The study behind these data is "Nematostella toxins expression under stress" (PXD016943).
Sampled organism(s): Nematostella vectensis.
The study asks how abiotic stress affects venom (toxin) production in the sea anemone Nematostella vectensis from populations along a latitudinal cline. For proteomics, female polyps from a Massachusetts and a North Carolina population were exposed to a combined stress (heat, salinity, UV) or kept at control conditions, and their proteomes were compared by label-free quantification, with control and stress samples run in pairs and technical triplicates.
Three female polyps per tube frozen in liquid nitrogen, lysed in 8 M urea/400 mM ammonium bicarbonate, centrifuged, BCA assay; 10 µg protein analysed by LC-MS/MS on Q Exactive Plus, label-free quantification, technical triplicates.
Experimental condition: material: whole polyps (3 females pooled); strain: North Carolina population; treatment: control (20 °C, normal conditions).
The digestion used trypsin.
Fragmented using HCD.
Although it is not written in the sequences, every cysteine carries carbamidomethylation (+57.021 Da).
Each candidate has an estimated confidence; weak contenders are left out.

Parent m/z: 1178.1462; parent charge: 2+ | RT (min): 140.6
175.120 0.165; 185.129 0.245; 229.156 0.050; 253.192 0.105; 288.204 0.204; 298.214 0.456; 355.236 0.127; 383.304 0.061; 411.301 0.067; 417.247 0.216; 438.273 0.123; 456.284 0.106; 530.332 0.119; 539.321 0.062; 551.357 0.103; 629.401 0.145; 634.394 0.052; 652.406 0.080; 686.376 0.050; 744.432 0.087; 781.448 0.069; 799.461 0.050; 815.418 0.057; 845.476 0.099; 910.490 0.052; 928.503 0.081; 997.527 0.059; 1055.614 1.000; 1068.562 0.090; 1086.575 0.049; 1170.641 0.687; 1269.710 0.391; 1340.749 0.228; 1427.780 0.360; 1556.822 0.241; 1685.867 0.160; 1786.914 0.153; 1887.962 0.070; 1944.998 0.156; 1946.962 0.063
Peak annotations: y1 at 175.12 | b2 at 185.13 | y2 at 288.20 | b3 at 298.21 | internal AILG at 355.24 | a4 at 383.30 | b4 at 411.30 | y3 at 417.25 | y4 at 530.33 | b6-H2O at 551.36 | y5 at 629.40 | b7-H2O at 652.41 | y6 at 744.43 | b8-H2O at 781.45 | b8 at 799.46 | y7 at 845.48 | b9-H2O at 910.49 | b9 at 928.50 | b10-H2O at 997.53 | y9 at 1055.61 | b11-H2O at 1068.56 | b11 at 1086.58 | y10 at 1170.64 | y11 at 1269.71 | y12 at 1340.75 | y13 at 1427.78 | y14 at 1556.82 | y15 at 1685.87 | y16 at 1786.91 | y17 at 1887.96 | y18 at 1945.00
Hits:
- IAILGTTEESAVDPLTDVIELR (high, 99%)
Formula: C103H175N25O37 | Calculated monoisotopic mass: 2354.2581 Da | Mass error: +8.4 ppm | Intensity explained: 90% | Precursor neutral mass: 2354.278 Da | Order not fixed by the main ion series: I1-A2, P14-L15